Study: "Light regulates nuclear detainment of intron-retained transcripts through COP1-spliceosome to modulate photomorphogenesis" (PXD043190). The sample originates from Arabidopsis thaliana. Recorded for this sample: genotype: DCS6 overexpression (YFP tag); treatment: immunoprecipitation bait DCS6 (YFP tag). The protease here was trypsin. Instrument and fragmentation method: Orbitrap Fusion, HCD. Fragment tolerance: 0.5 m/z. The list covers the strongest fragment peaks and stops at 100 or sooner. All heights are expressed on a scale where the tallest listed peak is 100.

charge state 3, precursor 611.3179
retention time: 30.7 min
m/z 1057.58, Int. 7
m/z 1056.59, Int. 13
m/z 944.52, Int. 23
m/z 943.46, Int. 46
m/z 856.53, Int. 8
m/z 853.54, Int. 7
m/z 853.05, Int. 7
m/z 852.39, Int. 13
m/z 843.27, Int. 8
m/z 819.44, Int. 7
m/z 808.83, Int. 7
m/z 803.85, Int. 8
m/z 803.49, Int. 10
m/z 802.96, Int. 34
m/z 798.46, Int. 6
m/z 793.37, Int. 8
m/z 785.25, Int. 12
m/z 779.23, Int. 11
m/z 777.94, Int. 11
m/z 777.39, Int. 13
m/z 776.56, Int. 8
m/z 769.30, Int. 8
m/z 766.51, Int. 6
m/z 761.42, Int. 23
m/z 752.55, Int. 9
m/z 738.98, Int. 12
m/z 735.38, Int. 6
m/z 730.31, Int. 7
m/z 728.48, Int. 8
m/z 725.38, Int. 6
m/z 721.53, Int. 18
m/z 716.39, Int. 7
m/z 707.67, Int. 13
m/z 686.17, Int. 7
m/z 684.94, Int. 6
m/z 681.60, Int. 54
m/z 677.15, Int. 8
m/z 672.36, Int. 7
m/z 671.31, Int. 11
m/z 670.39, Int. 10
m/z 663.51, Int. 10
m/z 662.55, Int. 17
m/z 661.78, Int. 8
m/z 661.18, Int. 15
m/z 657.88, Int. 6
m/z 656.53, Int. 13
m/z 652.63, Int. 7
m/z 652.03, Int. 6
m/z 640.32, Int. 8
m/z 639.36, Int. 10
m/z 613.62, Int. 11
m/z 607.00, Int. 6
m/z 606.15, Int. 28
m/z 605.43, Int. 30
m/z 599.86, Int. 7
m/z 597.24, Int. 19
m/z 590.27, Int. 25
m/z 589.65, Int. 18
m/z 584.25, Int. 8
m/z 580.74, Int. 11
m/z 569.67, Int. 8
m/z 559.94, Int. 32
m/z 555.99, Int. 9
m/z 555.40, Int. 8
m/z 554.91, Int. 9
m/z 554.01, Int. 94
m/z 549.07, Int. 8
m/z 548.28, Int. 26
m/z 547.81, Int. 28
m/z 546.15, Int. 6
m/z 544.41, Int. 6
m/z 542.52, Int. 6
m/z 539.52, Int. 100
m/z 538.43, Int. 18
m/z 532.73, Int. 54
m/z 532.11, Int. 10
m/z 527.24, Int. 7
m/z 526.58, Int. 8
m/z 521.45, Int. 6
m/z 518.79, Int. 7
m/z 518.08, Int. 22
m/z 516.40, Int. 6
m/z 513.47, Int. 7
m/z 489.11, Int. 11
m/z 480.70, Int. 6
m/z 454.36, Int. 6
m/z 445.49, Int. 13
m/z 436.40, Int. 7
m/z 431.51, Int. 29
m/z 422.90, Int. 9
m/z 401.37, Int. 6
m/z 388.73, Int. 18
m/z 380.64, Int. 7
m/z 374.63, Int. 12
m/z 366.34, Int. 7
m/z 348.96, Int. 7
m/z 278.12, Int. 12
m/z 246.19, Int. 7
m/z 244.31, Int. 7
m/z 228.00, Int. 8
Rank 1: KVKDPAHLSADGTYAMK
Match confidence: 99%
Elemental formula: C80H130N22O25S
Monoisotopic mass: 1830.9298 Da
Neutral mass: 1830.932 Da
Stretches of unproven order: P5-A6, G12-T13, Y14-A15, M16-K17
What each peak is:
m/z 681.60: y13^2
m/z 943.46: y9
m/z 802.96: y15^2
m/z 605.43: parent-H2O^3
m/z 944.52: y9 isotope
m/z 597.24: y11^2
m/z 661.18: b13^2
m/z 1056.59: y10
m/z 852.39: y16^2
m/z 445.49: b8^2
m/z 738.98: y14^2
m/z 278.12: y2
m/z 785.25: y7
m/z 489.11: b9^2
m/z 777.94: b15^2
m/z 639.36: b6
m/z 670.39: y6
m/z 856.53: y8
m/z 776.56: b7
m/z 1057.58: y10 isotope